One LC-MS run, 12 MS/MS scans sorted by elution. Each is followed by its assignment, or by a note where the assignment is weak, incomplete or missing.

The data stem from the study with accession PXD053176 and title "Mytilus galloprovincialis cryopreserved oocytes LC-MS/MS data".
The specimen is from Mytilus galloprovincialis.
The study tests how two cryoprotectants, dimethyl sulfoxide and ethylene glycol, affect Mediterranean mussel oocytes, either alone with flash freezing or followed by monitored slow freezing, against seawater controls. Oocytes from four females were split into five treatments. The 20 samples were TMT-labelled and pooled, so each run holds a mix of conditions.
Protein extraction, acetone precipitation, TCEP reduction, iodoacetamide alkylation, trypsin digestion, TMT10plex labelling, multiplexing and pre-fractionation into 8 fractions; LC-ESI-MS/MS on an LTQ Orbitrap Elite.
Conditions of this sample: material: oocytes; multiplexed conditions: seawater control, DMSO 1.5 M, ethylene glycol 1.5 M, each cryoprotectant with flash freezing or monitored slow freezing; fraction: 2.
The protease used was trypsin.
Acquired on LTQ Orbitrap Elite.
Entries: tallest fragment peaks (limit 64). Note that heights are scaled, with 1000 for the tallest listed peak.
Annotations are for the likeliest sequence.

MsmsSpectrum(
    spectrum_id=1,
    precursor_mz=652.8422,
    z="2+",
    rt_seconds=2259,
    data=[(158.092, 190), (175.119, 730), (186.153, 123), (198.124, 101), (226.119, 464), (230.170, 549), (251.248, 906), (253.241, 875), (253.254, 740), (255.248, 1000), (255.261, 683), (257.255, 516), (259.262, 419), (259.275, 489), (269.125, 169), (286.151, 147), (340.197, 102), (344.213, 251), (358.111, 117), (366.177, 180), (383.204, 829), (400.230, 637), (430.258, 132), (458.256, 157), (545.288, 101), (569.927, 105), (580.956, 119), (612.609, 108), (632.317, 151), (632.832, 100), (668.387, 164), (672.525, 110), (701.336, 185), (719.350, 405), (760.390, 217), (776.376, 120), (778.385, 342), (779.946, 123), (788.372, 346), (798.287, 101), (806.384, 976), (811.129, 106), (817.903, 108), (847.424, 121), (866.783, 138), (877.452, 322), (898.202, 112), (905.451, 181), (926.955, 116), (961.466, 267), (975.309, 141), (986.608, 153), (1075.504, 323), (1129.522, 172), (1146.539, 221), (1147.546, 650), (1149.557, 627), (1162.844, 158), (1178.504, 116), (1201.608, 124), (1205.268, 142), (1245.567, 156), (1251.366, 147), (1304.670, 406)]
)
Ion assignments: 806.38 b(6)+ | 383.20 y(3)-NH3+ | 175.12 y(1)+ | 400.23 y(3)+ | 230.17 whole tag | 1304.67 precursor+ | 719.35 b(5)+ | 788.37 b(6)-H2O+ | 778.39 a(6)+ | 877.45 a(7)+ | 961.47 y(9)+ | 344.21 b(1)+ | 760.39 y(7)+ | 158.09 y(1)-NH3+ | 701.34 b(5)-H2O+ | 905.45 b(7)+ | 458.26 b(2)+ | 632.32 b(4)+ | 286.15 y(2)-NH3+ | 430.26 a(2)+ | 847.42 y(8)+ | 545.29 b(3)+
Putative peptide: [+229.1629]-NNSSSSVPQR, probability 99%
Monoisotopic mass: 1303.6683 Da | Share of listed intensity explained: 40% | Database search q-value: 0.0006 | Source protein: Sushi domain-containing protein (MGAL_10B057412, A0A8B6FE60)

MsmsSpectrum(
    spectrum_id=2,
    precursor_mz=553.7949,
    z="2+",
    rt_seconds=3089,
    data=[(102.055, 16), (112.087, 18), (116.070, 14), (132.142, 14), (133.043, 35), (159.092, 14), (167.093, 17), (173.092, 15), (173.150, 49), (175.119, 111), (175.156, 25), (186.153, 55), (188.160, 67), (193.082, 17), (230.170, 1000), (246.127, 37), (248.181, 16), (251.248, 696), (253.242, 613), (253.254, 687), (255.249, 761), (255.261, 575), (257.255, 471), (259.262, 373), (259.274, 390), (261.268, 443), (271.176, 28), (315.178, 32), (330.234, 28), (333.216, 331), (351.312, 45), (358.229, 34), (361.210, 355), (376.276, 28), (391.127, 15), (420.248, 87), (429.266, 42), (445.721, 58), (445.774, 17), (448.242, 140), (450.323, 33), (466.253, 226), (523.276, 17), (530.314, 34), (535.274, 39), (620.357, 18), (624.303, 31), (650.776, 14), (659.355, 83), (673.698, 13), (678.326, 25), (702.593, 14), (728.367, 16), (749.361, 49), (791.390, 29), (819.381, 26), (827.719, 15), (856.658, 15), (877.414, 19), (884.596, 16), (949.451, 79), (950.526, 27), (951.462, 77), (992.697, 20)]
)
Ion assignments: 230.17 whole tag | 175.12 y(1)+ | 659.36 b(4)+ | 749.36 y(6)+ | 429.27 b(2)+ | 133.04 immonium C(cam) | 358.23 b(1)+ | 530.31 b(3)+ | 791.39 a(5)+ | 330.23 a(1)+ | 271.18 y(2)-NH3+ | 819.38 b(5)+ | 678.33 y(5)+ | 112.09 immonium R-NH3 | 102.06 immonium E
Putative peptide: [+229.1629]-QATEC[+57.0215]LR, probability 90%
Monoisotopic mass: 1105.5753 Da | Share of listed intensity explained: 18% | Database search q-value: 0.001 | Source protein: Cytosolic endo-beta-N-acetylglucosaminidase (MGAL_10B015118, A0A8B6EMZ6)

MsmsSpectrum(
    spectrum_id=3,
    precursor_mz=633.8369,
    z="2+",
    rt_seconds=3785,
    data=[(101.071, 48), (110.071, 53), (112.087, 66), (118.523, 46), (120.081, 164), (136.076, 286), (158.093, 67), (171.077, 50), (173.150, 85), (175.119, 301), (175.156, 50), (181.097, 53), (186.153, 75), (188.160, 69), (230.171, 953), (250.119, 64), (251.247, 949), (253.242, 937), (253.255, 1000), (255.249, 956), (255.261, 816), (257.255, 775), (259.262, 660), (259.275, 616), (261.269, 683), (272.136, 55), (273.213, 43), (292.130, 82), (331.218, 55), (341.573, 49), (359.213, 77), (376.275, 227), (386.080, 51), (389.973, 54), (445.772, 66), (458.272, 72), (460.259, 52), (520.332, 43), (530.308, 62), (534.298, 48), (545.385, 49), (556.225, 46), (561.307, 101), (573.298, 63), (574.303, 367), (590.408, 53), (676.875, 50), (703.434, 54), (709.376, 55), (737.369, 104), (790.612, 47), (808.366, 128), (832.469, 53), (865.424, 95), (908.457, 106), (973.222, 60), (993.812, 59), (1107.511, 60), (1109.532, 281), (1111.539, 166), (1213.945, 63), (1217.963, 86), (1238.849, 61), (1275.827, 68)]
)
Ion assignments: 230.17 whole tag | 574.30 b(3)+ | 175.12 y(1)+ | 136.08 immonium Y | 908.46 y(7)+ | 737.37 b(4)+ | 865.42 b(5)+ | 359.21 b(1)+ | 158.09 y(1)-NH3+ | 112.09 immonium R-NH3 | 530.31 y(4)+ | 709.38 a(4)+ | 272.14 y(2)-NH3+ | 331.22 a(1)+ | 460.26 b(2)+ | 101.07 immonium Q
Putative peptide: [+229.1629]-ETNYQINR, probability 90%
Monoisotopic mass: 1265.6567 Da | Share of listed intensity explained: 21% | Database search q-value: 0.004 | Source protein: Sulfotransferase domain-containing protein (MGAL_10B054667, A0A8B6D0X7)

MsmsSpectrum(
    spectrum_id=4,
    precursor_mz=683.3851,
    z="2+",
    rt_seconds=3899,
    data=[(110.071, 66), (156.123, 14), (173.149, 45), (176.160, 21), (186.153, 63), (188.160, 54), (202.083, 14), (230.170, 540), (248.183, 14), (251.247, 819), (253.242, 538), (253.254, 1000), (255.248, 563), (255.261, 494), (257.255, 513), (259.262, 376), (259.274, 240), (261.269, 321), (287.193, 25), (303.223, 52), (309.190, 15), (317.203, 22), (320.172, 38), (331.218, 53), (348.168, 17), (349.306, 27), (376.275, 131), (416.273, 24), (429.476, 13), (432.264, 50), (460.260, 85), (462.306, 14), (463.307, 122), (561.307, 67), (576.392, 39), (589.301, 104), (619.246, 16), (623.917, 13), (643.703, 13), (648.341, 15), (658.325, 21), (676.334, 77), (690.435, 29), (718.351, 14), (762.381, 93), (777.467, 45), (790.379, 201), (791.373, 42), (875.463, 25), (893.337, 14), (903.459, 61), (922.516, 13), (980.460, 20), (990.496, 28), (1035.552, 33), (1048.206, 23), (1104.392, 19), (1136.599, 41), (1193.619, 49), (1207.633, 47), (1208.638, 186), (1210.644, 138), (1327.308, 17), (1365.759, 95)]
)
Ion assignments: 230.17 whole tag | 790.38 b(5)+ | 376.28 y(1)+ | 463.31 y(2)+ | 589.30 b(3)+ | 1365.76 precursor+ | 762.38 a(5)+ | 460.26 b(2)+ | 676.33 b(4)+ | 561.31 a(3)+ | 903.46 b(6)+ | 331.22 b(1)+ | 303.22 a(1)+ | 432.26 a(2)+ | 777.47 y(5)+ | 576.39 y(3)+ | 1035.55 y(7)+ | 690.44 y(4)+ | 990.50 b(7)+ | 875.46 a(6)+ | 658.33 b(4)-H2O+ | 648.34 a(4)+
Putative peptide: [+229.1629]-TEESNISK[+229.1629], probability 99%
Monoisotopic mass: 1364.7553 Da | Share of listed intensity explained: 25% | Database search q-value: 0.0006 | Source protein: long-chain-fatty-acid--CoA ligase (MGAL_10B048638, A0A8B6BSQ7)

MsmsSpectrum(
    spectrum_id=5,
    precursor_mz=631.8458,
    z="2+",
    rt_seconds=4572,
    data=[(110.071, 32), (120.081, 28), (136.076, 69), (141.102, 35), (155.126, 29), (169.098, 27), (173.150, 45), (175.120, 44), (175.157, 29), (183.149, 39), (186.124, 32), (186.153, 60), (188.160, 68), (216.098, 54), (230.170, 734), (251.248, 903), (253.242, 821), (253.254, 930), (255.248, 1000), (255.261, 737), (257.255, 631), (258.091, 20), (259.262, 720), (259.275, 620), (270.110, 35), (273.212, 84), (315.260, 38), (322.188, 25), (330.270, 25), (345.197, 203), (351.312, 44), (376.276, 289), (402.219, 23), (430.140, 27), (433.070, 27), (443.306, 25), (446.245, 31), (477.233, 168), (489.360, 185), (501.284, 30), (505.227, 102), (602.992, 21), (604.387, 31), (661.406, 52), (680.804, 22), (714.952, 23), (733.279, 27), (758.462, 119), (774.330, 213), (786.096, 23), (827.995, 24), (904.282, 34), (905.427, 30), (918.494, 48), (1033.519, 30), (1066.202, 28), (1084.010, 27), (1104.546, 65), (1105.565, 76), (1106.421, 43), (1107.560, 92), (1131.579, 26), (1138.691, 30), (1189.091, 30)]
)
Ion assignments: 230.17 whole tag | 376.28 y(1)+ | 774.33 b(5)+ | 345.20 b(1)+ | 489.36 y(2)+ | 477.23 a(2)+ | 758.46 y(5)+ | 505.23 b(2)+ | 661.41 y(4)+ | 918.49 y(6)+ | 604.39 y(3)+
Putative peptide: [+229.1629]-DC[+57.0215]PGDLK[+229.1629], probability 90%
Monoisotopic mass: 1261.6742 Da | Share of listed intensity explained: 21% | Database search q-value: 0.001 | Source protein: Uncharacterized protein (MGAL_10B041942, A0A8B6ED70)

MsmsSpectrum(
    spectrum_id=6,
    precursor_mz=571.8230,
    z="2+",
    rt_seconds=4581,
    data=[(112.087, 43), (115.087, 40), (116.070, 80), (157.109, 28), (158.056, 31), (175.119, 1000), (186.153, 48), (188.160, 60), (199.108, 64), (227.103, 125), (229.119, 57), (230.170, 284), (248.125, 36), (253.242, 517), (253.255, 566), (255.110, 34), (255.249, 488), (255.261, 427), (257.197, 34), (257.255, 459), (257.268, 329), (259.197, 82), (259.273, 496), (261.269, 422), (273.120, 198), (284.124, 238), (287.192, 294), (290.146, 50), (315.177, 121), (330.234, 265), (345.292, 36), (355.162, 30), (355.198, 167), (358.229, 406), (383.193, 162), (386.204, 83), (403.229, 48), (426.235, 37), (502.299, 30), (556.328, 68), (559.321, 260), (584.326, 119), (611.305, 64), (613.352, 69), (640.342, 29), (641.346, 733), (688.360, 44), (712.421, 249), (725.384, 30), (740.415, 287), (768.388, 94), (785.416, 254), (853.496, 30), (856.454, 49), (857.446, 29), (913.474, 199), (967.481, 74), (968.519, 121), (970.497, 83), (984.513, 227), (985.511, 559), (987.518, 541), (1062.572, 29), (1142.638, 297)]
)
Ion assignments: 175.12 y(1)+ | 641.35 b(5)+ | 358.23 b(2)+ | 1142.64 precursor+ | 287.19 b(1)+ | 740.42 b(6)+ | 230.17 whole tag | 330.23 a(2)+ | 559.32 y(5)+ | 785.42 y(7)+ | 712.42 a(6)+ | 284.12 internal PEG | 273.12 y(2)-NH3+ | 383.19 internal PEGV | 968.52 b(8)+ | 584.33 b(4)+ | 768.39 y(7)-NH3+ | 386.20 y(3)-NH3+ | 259.20 a(1)+ | 613.35 a(5)+ | 556.33 a(4)+ | 611.31 internal PEGVLD | 290.15 y(2)+ | 856.45 y(8)+ | 403.23 y(3)+ | 688.36 y(6)+ | 112.09 immonium R-NH3 | 502.30 y(4)+ | 355.16 internal APEG | 853.50 b(7)+ | 157.11 y(1)-H2O+
Putative peptide: [+229.1629]-GAPEGVLDR, probability 99%
Monoisotopic mass: 1141.6294 Da | Share of listed intensity explained: 48% | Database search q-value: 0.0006 | Source protein: Calcium-transporting ATPase (MGAL_10B034809, A0A8B6G4E0)

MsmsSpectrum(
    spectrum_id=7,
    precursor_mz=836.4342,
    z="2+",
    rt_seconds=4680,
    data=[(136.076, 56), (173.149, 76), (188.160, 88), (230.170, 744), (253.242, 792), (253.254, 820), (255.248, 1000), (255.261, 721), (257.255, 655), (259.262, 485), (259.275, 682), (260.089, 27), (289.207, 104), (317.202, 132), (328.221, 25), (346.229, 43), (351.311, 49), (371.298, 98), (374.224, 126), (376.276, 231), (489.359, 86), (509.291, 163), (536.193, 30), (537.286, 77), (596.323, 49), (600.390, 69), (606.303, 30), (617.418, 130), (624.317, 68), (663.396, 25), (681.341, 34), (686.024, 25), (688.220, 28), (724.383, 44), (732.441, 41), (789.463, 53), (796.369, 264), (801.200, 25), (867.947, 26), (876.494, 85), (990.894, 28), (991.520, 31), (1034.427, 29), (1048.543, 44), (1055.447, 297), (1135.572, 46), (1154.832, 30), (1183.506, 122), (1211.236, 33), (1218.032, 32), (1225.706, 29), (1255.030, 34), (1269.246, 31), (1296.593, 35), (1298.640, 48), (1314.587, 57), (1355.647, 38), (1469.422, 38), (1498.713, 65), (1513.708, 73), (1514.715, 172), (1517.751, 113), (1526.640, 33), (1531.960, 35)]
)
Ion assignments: 230.17 whole tag | 1055.45 b(9)+ | 796.37 b(6)+ | 376.28 y(1)+ | 509.29 a(3)+ | 317.20 b(1)+ | 617.42 y(3)+ | 374.22 b(2)+ | 1183.51 b(10)+ | 289.21 a(1)+ | 489.36 y(2)+ | 876.49 y(6)+ | 537.29 b(3)+ | 600.39 y(3)-NH3+ | 624.32 b(4)+ | 136.08 immonium Y | 789.46 y(5)+ | 596.32 a(4)+ | 1298.64 y(10)+ | 1135.57 y(9)+ | 1048.54 y(8)+ | 346.23 a(2)+ | 732.44 y(4)+ | 1355.65 y(11)+ | 1296.59 b(11)+ | 681.34 b(5)+ | 991.52 y(7)+ | 606.30 b(4)-H2O+ | 260.09 internal SGD
Putative peptide: [+229.1629]-SGYSGDSGDQLK[+229.1629], probability 99%
Monoisotopic mass: 1670.8517 Da | Share of listed intensity explained: 33% | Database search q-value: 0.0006

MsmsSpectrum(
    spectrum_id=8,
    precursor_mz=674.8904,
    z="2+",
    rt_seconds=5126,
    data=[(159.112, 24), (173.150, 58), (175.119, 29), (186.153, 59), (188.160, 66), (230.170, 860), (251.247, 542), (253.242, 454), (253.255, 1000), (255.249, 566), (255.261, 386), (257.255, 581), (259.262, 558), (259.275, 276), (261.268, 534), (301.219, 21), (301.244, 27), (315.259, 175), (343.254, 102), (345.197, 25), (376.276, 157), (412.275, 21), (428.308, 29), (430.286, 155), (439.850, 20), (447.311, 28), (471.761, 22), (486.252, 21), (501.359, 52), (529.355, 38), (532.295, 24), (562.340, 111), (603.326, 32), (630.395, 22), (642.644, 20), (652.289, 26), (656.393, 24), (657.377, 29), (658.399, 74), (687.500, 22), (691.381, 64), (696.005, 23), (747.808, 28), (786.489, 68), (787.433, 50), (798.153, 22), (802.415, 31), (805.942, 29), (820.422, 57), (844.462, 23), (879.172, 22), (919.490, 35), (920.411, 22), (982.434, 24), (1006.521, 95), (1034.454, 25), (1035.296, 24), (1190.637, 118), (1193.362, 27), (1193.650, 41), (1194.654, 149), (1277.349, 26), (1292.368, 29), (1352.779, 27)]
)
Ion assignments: 230.17 whole tag | 315.26 a(1)+ | 376.28 y(1)+ | 430.29 b(2)+ | 562.34 y(3)+ | 343.25 b(1)+ | 1006.52 y(7)+ | 658.40 b(4)+ | 691.38 y(4)+ | 820.42 y(5)+ | 501.36 a(3)+ | 787.43 b(5)+ | 529.36 b(3)+ | 919.49 y(6)+ | 802.42 y(5)-H2O+ | 844.46 b(6)+ | 412.28 b(2)-H2O+
Putative peptide: [+229.1629]-ISVEEGEK[+229.1629], probability 90%
Monoisotopic mass: 1347.7651 Da | Share of listed intensity explained: 25% | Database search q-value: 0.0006 | Source protein: rRNA 2'-O-methyltransferase fibrillarin (MGAL_10B073723, A0A8B6ENU1)

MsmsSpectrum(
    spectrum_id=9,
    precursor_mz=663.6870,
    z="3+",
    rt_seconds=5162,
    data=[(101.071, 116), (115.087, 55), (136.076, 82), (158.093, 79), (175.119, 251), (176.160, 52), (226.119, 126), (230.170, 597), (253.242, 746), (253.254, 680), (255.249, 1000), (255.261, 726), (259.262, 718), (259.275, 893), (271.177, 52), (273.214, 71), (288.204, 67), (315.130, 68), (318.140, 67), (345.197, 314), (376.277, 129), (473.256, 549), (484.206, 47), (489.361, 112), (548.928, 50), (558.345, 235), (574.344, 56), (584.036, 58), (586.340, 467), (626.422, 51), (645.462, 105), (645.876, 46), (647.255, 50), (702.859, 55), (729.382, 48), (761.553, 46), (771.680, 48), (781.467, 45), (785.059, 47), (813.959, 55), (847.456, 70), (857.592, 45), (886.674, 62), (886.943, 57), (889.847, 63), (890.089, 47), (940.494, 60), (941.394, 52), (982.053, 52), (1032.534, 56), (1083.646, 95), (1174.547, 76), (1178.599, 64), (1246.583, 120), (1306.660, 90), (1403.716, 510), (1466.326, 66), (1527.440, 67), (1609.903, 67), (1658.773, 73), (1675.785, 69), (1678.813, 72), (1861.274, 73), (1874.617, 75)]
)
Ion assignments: 230.17 whole tag | 473.26 b(2)+ | 1403.72 y(9)+ | 586.34 b(3)+ | 345.20 b(1)+ | 175.12 y(1)+ | 558.35 a(3)+ | 101.07 immonium Q | 645.46 y(3)+ | 1306.66 y(8)+ | 158.09 y(1)-NH3+ | 288.20 y(2)+ | 1178.60 y(7)+ | 940.49 b(6)+ | 1032.53 y(6)-NH3+ | 271.18 y(2)-NH3+ | 484.21 internal PQEE
Putative peptide: [+229.1629]-DQLPQEEC[+57.0215]DK[+229.1629]LR, probability 99%
Monoisotopic mass: 1988.0403 Da | Share of listed intensity explained: 33% | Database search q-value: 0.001 | Source protein: Molecular chaperone DnaK (MGAL_10B029984, A0A8B6FW92)

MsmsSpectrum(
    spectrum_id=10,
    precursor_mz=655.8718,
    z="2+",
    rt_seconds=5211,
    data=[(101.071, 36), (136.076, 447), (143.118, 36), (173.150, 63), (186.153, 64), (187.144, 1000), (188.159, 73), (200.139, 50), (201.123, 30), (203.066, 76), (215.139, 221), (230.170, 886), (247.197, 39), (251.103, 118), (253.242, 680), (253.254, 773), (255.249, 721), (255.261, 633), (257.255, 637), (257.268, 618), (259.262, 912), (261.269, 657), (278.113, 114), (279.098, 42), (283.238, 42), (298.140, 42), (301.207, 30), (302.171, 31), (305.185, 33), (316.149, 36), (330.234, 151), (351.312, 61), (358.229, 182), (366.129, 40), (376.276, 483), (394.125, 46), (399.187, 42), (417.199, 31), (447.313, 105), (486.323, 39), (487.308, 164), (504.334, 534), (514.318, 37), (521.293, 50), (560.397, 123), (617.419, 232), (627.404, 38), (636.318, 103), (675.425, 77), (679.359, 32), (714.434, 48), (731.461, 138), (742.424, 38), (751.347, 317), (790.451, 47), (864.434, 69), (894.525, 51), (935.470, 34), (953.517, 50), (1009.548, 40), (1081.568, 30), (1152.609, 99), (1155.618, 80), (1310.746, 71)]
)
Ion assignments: 230.17 whole tag | 376.28 y(1)+ | 136.08 immonium Y | 751.35 b(4)+ | 358.23 b(1)+ | 330.23 a(1)+ | 560.40 y(3)+ | 447.31 y(2)+ | 636.32 b(3)+ | 675.43 y(4)+ | 864.43 b(5)+ | 521.29 b(2)+ | 953.52 y(6)+ | 790.45 y(5)+ | 101.07 immonium Q | 935.47 b(6)+
Putative peptide: [+229.1629]-QYDDLAK[+229.1629], probability 99%
Monoisotopic mass: 1309.7284 Da | Share of listed intensity explained: 25% | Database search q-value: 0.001 | Source protein: p24 family protein delta-1 (MGAL_10B083704, A0A8B6EG22)

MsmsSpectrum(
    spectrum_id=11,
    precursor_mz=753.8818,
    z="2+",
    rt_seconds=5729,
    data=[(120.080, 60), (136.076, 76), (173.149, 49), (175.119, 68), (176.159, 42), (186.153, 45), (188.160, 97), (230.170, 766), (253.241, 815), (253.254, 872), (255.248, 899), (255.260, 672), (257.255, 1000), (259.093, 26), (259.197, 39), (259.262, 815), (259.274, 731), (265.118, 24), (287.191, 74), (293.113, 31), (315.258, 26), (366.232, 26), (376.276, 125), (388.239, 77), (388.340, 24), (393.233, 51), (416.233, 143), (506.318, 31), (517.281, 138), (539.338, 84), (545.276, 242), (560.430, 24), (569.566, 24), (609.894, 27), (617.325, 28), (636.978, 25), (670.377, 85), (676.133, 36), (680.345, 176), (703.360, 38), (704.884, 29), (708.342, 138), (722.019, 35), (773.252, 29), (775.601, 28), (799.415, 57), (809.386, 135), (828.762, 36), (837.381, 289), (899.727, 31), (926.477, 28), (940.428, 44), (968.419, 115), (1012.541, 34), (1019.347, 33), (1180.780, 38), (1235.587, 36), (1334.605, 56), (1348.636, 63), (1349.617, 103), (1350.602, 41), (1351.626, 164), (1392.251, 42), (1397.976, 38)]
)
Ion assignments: 230.17 whole tag | 837.38 b(5)+ | 545.28 b(3)+ | 680.35 a(4)+ | 416.23 b(2)+ | 517.28 a(3)+ | 708.34 b(4)+ | 809.39 a(5)+ | 376.28 y(1)+ | 968.42 b(6)+ | 670.38 y(3)+ | 539.34 y(2)+ | 388.24 a(2)+ | 136.08 immonium Y | 287.19 b(1)+ | 799.42 y(4)+ | 940.43 a(6)+ | 259.20 a(1)+
Putative peptide: [+229.1629]-GEEYEMYK[+229.1629], probability 99%
Monoisotopic mass: 1505.7478 Da | Share of listed intensity explained: 27% | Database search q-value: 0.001

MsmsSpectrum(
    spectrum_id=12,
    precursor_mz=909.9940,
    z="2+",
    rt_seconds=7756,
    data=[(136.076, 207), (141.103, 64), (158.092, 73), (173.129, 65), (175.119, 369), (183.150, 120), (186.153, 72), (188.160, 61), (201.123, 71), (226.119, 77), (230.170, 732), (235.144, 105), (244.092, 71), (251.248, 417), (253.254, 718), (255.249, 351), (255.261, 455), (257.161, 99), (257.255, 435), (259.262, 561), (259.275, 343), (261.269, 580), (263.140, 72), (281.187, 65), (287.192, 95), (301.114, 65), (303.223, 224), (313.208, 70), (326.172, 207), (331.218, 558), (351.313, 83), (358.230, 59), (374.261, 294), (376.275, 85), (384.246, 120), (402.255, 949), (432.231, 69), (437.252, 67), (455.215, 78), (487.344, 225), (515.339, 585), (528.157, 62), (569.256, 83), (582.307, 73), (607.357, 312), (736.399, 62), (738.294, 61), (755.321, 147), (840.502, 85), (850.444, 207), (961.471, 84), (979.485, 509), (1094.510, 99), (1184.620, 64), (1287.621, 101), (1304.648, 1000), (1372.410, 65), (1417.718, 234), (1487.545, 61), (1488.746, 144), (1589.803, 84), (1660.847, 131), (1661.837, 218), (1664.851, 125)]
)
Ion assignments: 1304.65 y(11)+ | 402.26 b(2)+ | 230.17 whole tag | 515.34 b(3)+ | 331.22 b(1)+ | 979.49 y(8)+ | 175.12 y(1)+ | 607.36 y(5)+ | 374.26 a(2)+ | 487.34 a(3)+ | 303.22 a(1)+ | 136.08 immonium Y | 326.17 internal PLD | 850.44 y(7)+ | 384.25 b(2)-H2O+ | 235.14 internal YV-CO | 1287.62 y(11)-NH3+ | 257.16 y(2)-NH3+ | 1094.51 y(9)+ | 840.50 b(6)+ | 961.47 y(8)-H2O+ | 569.26 internal PLDEN | 455.22 internal PLDE | 158.09 y(1)-NH3+ | 263.14 internal YV | 244.09 internal EN | 437.25 y(3)+ | 301.11 internal NEG | 736.40 y(6)+
Putative peptide: [+229.1629]-TALPLDENEGIYVR, probability 50%; alternatively [+229.1629]-TAIPLDENEGIYVR, probability 50%